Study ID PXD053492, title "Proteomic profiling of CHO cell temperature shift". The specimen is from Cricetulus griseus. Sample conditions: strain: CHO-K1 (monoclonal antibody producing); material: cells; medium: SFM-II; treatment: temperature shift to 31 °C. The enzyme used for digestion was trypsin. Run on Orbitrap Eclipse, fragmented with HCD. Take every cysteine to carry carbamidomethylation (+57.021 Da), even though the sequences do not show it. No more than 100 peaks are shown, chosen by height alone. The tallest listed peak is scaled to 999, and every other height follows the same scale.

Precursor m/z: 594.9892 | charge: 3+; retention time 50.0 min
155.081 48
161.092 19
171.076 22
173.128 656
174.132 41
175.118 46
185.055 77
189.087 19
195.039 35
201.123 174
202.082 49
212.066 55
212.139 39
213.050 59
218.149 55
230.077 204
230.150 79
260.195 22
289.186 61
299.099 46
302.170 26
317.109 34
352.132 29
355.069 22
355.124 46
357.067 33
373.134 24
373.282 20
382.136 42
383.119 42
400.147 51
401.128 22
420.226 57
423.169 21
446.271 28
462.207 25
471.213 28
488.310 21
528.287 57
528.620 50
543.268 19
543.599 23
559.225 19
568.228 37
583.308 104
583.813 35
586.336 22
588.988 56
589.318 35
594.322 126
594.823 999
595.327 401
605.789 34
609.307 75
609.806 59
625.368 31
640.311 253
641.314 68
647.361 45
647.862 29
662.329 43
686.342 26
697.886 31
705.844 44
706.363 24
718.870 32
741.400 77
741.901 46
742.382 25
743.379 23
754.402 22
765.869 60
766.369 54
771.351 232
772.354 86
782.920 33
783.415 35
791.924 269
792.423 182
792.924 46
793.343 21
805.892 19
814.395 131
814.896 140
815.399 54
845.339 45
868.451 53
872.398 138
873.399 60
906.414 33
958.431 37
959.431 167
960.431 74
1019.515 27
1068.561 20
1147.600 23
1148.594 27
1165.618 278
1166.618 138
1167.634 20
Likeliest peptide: SLTSTKPTVNEHDLLK, 99%
PTMs: none
Chemical formula: C77H131N21O27
Monoisotopic mass: 1781.9523 Da
Error: -3.7 ppm
Explained intensity: 35%
Bonds covered: 12 of 15
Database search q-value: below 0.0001
Peak labels:
ion	m/z
a2	173.128
a2 isotope	174.132
b2	201.123
y2	260.195
b3	302.170
y3	373.282
int(EHD)	382.136
y4	488.310
y14+++	528.287
y14+++ isotope	528.620
y10++	583.308
y10++ isotope	583.813
precursor-H2O+++	588.988
precursor-H2O+++ isotope	589.318
y5	625.368
y11++	647.361
y11++ isotope	647.862
y12++	697.886
b13++	705.844
y13++	741.400
y13++ isotope	741.901
y6	754.402
y14-H2O++	782.920
y14-NH3++	783.415
y14++	791.924
y14++ isotope	792.423
y14++ 2nd isotope	792.924
y7	868.451
y9	1068.561
y10-H2O	1147.600
y10-NH3	1148.594
y10	1165.618
y10 isotope	1166.618
Probably mixed in: DNSTMGYMAAK (2+, m/z 594.75): y2 218.149, b2 230.077, y3 289.186, b3 317.109, y4 420.226, y6 640.311, y7 771.351, y8 872.398, y9 959.431